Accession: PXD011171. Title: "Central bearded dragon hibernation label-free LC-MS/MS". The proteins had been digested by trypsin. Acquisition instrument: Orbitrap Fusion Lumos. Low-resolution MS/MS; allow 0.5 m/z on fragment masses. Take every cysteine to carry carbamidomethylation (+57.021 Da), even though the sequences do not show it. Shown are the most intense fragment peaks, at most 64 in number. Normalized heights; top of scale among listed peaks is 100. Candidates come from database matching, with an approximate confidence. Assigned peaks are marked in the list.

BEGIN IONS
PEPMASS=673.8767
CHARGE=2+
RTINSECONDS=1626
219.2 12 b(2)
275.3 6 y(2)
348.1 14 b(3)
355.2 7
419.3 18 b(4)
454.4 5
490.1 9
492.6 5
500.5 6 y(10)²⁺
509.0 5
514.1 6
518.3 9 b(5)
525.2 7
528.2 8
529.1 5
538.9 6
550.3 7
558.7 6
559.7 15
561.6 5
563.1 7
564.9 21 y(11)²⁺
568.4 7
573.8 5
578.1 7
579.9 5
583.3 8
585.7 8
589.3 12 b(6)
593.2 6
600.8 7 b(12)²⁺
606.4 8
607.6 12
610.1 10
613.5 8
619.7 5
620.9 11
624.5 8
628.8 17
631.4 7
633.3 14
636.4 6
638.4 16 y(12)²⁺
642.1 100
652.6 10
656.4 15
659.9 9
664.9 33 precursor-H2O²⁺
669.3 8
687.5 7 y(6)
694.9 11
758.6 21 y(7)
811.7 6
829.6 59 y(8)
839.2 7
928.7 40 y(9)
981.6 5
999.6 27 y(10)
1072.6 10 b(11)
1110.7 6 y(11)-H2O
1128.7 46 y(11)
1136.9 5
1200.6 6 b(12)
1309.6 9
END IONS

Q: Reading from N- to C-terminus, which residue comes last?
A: Lysine, K.

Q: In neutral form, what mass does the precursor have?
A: The value is 1345.739 Da, the product of (m/z − 1.00728) and 2.

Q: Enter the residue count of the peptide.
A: Number of residues: 13.

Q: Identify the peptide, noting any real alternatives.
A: AM[+15.9949]EAVAAQGKVKK - 99%

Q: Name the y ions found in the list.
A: y2, y6, y7, y8, y9, y10, y11 and y12.

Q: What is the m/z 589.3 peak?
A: m/z: 589.3 | Ion: b(6) | Description: the first 6 residues (AMEAVA), charge 1+